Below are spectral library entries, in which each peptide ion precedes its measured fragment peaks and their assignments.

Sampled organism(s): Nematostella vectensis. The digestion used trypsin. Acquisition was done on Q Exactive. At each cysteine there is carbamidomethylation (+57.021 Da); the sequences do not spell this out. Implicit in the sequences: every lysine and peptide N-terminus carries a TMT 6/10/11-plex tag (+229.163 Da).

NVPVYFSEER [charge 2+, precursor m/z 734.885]
101.071 5
102.055 13 imm E
110.071 49
112.087 9 imm R-NH3
116.070 8
120.081 28 imm F
133.042 6
136.075 29 imm Y
140.046 27
158.092 15 y1-NH3
168.065 6
169.133 9 internal-VP-CO
175.118 80 y1
176.159 19
188.159 12
197.128 11 internal-VP
230.169 80 whole tag
248.180 8
266.077 6
269.123 6
287.134 9 y2-NH3
304.160 47 y2
307.104 6
316.217 15 a1
331.217 6
344.212 100 b1
346.182 8
355.193 6
360.190 12 internal-PVY
376.274 22
398.166 6 internal-YFS
415.285 59 a2
443.280 69 b2
477.322 12
492.263 15
505.317 5
520.234 5 y4
590.404 7
605.288 7
639.401 36 b4
667.302 6 y5
702.889 21
714.352 10
719.448 7
725.875 6 precursor-H2O++
726.369 12 precursor-NH3++
742.348 11
802.462 28 b5
830.365 8 y6
871.387 9
913.512 9
949.531 10 b6
1008.476 6 y8-H2O
1013.504 6
1026.485 97 y8
1041.495 17
1112.531 13
1125.553 15 y9
1165.603 7 b8
1181.552 15
1199.564 8
1239.595 16
1293.609 10
1310.631 44
Certainty: high

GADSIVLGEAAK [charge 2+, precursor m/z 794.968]
110.071 12
120.080 7
136.075 10
138.054 5
140.046 58
147.112 6
150.054 7
156.076 7
158.135 6
164.046 11
168.065 19
174.052 7
175.118 13
176.159 20
182.057 10
188.159 11
213.086 7
230.169 97 whole tag
262.138 8
266.077 7
287.190 12 b1
289.093 8
307.103 18
317.055 8
325.114 18
330.232 11 a2
355.192 12
358.226 11 b2
369.208 7
376.274 55 y1
390.199 9
447.311 30 y2
473.253 100 b3
489.267 16
518.348 37 y3
560.285 41 b4
645.374 27 a5
647.391 12 y4
655.357 8 b5-H2O
673.368 63 b5
689.016 7
704.410 55 y5
744.442 9 a6
772.436 62 b6
817.493 48 y6
885.520 34 b7
914.460 9
916.561 34 y7
942.542 12 b8
986.538 13
1029.645 9 y8
1071.584 26 b9
1116.677 37 y9
1142.621 18 b10
1189.617 8
1213.658 12 b11
1231.696 9 y10
1293.729 7
1359.765 11
1413.774 9
1430.800 27
1431.796 76
1496.805 6
1570.914 18
Certainty: high

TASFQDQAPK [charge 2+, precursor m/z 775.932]
101.071 2 imm Q
120.080 3 imm F
140.047 2
158.135 3
176.159 14
188.159 6
230.169 52 whole tag
244.092 2 internal-QD
248.180 1
276.133 2 internal-FQ
287.190 3
303.222 8 a1
313.206 1
315.201 2
316.198 6
331.216 19 b1
358.227 2
374.259 5 a2
376.274 11 y1
384.242 2 b2-H2O
387.236 1
402.254 17 b2
461.290 4 a3
471.274 2 b3-H2O
472.326 2
473.327 100 y2
489.285 17 b3
526.355 1 y3-H2O
544.364 16 y3
608.358 7 a4
618.342 3 b4-H2O
636.353 11 b4
653.380 2
654.412 5 y4-H2O
655.395 10 y4-NH3
672.422 21 y4
736.417 3 a5
764.411 12 b5
781.441 1
787.447 9 y5
807.455 2
861.430 2 b6-H2O
879.437 44 b6
896.464 4
898.479 2 y6-NH3
915.505 5 y6
979.501 6 a7
989.487 1 b7-H2O
990.468 1 b7-NH3
1007.495 27 b7
1034.539 1
1050.537 6 a8
1060.524 2 b8-H2O
1062.575 5 y7
1078.532 28 b8
1149.605 7 y8
1193.599 2
1220.642 7 y9
1321.689 5
1375.707 5
1392.728 10
1393.723 34
1506.828 2
1532.840 11
Certainty: high

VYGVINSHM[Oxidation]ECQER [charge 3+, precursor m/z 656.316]
110.071 100 imm H
136.075 5 imm Y
138.054 4
140.047 4
158.092 6 y1-NH3
175.118 31 y1
176.047 4
176.159 16
188.159 5
197.103 6 internal-SH-CO
207.087 4 internal-SH-H2O
221.103 5
225.097 9 internal-SH
228.134 9 internal-IN
230.170 65 whole tag
248.180 6
301.242 21 a1
304.161 4 y2
329.238 29 b1
369.208 6
376.275 14
386.258 5
432.219 4 y3
492.300 7 b2
503.196 7 y7++
514.714 5
549.322 46 b3
591.824 4
592.248 16 y4
620.395 18 a4
638.374 4
647.388 4
648.389 77 b4
658.333 5
682.375 4
703.283 4 y5-H2O
721.291 30 y5
761.473 31 b5
804.328 72 y6-CH4SO
868.327 11 y6
875.515 22 b6
905.505 4
926.514 5
941.386 35 y7-CH4SO
944.537 8 b7-H2O
962.548 19 b7
983.534 16
1028.418 13 y8-CH4SO
1036.576 5
1054.586 11
1071.611 8
1081.598 5 b8-H2O
1142.461 15 y9-CH4SO
1153.631 14
1246.765 6
1386.695 8
1457.731 5
1554.755 12
1571.773 11
1757.832 6
1816.883 4
1867.892 7
1885.899 9
1902.927 30
Certainty: high

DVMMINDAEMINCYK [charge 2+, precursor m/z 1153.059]
110.071 16
120.081 7
133.085 5
136.075 12 imm Y
140.047 32
150.054 5
158.136 5
168.065 9
175.119 11
176.159 14
188.159 9
197.128 5
230.169 100 whole tag
248.180 5
266.078 6
273.211 7
284.087 5
287.191 8
301.206 6
307.104 10
325.114 5
345.196 39 b1
376.275 56 y1
416.269 14 a2
444.264 25 b2
471.311 8
473.327 5
475.343 26
489.359 7
519.312 10
539.337 10 y2
547.307 21 a3
572.360 15
575.304 32 b3
590.346 16
617.338 5
618.344 37
643.432 7
647.390 11
671.425 11
678.351 5 a4
699.364 8 y3
706.345 32 b4
715.397 5
776.429 7
786.469 17
813.409 16 y4
814.471 17
819.426 14 b5
905.473 5
926.493 6 y5
1006.517 5
1048.498 13 b7
1105.112 6
1105.618 36
1120.531 5
1248.574 8 b9
1257.605 6 y8
1486.682 6 y10
1492.770 21
1538.788 8
1688.889 10
1731.805 5
2148.985 5
Certainty: high